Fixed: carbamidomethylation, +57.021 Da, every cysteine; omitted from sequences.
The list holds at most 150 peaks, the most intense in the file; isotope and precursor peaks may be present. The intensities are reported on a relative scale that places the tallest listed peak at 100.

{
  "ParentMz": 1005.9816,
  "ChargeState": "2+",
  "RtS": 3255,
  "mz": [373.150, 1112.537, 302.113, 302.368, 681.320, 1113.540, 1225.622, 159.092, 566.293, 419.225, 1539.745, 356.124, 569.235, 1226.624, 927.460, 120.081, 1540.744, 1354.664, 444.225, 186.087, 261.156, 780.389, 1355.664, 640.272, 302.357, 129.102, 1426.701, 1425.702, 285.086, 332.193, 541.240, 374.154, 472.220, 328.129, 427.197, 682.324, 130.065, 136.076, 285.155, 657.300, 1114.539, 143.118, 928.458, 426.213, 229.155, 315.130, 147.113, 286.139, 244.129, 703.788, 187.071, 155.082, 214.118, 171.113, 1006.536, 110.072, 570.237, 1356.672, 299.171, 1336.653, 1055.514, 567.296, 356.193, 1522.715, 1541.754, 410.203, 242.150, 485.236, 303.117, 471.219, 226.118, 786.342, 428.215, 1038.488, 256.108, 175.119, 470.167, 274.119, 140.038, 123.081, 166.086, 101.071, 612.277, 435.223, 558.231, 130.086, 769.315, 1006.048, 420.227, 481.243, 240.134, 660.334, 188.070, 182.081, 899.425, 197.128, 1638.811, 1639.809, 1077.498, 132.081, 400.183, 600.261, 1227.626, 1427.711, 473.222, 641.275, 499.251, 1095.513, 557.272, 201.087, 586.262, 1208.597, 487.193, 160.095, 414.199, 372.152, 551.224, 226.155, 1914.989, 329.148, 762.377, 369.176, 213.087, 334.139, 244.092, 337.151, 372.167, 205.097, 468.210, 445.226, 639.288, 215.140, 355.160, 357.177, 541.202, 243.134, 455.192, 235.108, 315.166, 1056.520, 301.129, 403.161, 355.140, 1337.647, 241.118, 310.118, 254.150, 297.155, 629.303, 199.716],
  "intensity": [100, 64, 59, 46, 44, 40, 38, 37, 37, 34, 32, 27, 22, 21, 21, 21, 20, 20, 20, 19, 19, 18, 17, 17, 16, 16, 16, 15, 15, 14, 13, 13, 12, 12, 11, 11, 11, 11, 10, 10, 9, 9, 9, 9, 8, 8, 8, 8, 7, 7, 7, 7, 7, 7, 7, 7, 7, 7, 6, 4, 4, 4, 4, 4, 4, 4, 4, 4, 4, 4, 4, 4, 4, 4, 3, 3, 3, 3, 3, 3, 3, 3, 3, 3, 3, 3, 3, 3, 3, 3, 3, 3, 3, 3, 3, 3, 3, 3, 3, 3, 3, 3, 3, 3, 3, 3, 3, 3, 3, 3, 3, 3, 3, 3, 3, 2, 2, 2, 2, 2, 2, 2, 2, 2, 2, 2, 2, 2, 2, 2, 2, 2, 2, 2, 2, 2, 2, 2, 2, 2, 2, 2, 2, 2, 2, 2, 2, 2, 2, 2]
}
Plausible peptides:
1. WDAVNAELGQFVDFSANK (0.99)
Formula: C91H131N23O29 | Mass error: +0.2 ppm | Share of listed intensity explained: 75% | Stretches of unproven order: W1-D2
Labelled peaks: 147.11 [y1], 261.16 [y2], 332.19 [y3], 419.23 [y4], 566.29 [y5], 681.32 [y6], 780.39 [y7], 927.46 [y8], 1055.51 [y9], 1112.54 [y10], 1225.62 [y11], 1354.66 [y12], 1425.70 [y13], 1539.75 [y14], 1638.81 [y15], 302.11 [b2], 373.15 [b3], 472.22 [b4], 586.26 [b5], 657.30 [b6], 786.34 [b7], 899.43 [b8], 129.10 [y1-18], 130.09 [y1-17], 244.13 [y2-17], 315.17 [y3-17], 762.38 [y7-18], 1038.49 [y9-17], 1095.51 [y10-17], 1208.60 [y11-17], 1336.65 [y12-18], 1522.72 [y14-17], 355.14 [b3-18], 569.24 [b5-17], 639.29 [b6-18], 640.27 [b6-17], 769.32 [b7-17], 274.12 [a2], 444.23 [a4], 629.30 [a6], 143.12 [int AV-28], 171.11 [int AV], 186.09 [int NA], 187.07 [int DA], 201.09 [int AE], 214.12 [int VN], 215.14 [int EL-28], 235.11 [int FS], 243.13 [int EL], 285.16 [int AVN], 286.14 [int DAV], 299.17 [int LGQ], 315.13 [int NAE], 356.19 [int AVNA], 400.18 [int DAVN], 414.20 [int VNAE], 428.22 [int NAEL], 101.07 [Imm-Q], 120.08 [Imm-F], 159.09 [Imm-W], 160.10 [Imm-W 13C], 303.12 [b2 13C], 374.15 [b3 13C], 420.23 [y4 13C], 445.23 [a4 13C], 473.22 [b4 13C], 567.30 [y5 13C], 570.24 [b5-17 13C], 641.28 [b6-17 13C], 682.32 [y6 13C], 928.46 [y8 13C], 1056.52 [y9 13C], 1113.54 [y10 13C], 1114.54 [y10 13C2], 1226.62 [y11 13C], 1227.63 [y11 13C2], 1337.65 [y12-18 13C], 1355.66 [y12 13C], 1356.67 [y12 13C2], 1426.70 [y13 13C], 1427.71 [y13 13C2], 1540.74 [y14 13C], 1541.75 [y14 13C2], 1639.81 [y15 13C]

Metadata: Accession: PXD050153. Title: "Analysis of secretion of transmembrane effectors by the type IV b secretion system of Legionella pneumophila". Species sampled: Legionella pneumophila. For digestion, trypsin was used. Fragment spectra were generated by HCD and measured on Q Exactive.